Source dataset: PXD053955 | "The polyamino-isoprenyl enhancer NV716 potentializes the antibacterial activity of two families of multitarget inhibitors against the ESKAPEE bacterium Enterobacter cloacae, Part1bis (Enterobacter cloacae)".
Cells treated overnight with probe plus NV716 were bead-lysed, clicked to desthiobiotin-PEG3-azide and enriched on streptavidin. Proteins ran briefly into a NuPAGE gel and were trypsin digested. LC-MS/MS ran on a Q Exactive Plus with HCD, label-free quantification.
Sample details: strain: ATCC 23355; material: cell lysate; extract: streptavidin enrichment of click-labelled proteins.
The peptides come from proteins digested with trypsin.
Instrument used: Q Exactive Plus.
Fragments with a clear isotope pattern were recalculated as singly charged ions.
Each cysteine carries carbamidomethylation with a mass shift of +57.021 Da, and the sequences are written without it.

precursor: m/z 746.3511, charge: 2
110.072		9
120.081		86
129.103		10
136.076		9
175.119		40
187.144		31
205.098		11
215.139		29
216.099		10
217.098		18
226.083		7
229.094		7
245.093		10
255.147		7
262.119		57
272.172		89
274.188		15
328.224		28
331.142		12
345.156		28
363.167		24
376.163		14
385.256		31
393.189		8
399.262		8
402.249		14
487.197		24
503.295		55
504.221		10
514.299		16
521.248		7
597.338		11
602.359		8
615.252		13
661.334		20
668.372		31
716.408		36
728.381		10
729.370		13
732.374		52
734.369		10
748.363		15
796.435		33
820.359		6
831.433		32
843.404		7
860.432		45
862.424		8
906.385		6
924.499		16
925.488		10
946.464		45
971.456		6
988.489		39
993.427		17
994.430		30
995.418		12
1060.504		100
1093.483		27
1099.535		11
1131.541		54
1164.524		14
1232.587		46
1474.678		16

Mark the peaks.
175.12 -> y1 +R; 272.17 -> y2 +P; 385.26 -> y3 +L; 514.30 -> y4 +E; 661.33 -> y5 +M(ox); 732.37 -> y6 +A; 860.43 -> y7 +Q; 988.49 -> y8 +Q; 205.10 -> b2 +FG; 262.12 -> b3 +G; 376.16 -> b4 +N; 504.22 -> b5 +Q; 255.15 -> y2-NH3; 597.34 -> y5-CH4SO; 668.37 -> y6-CH4SO; 796.44 -> y7-CH4SO; 843.40 -> y7-NH3; 971.46 -> y8-NH3; 487.20 -> b5-NH3; 615.25 -> b6-NH3; 229.09 -> int GGN; 120.08 -> F immonium

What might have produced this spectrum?
FGGNQQQAM(ox)ELPR
Assignment confidence: 0.99

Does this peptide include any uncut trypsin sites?
Count: 0.

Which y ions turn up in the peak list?
y1, y2, y3, y4, y5, y6, y7 and y8.

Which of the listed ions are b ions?
b2, b3, b4 and b5.

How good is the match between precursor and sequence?
The theoretical value, m/z 746.3541, yields a relative error of -4.0 ppm.